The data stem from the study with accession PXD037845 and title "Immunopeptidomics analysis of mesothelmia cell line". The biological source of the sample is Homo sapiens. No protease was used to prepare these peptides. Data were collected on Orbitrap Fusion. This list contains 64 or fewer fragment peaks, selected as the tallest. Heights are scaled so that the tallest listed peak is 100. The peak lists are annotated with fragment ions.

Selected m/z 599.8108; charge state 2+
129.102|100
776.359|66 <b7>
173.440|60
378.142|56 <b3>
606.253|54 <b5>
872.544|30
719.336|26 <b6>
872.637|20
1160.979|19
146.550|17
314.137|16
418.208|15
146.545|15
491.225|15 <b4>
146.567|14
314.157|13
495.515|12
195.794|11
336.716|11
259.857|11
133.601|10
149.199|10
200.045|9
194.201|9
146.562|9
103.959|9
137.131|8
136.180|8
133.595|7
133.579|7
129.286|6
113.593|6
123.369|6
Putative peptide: [Gln->pyro-Glu]-QEHIDLGIKY
Posterior probability: 0.99
Theoretical neutral mass: 1197.6030 Da | Intensity explained: 31% | Measured neutral mass: 1197.607 Da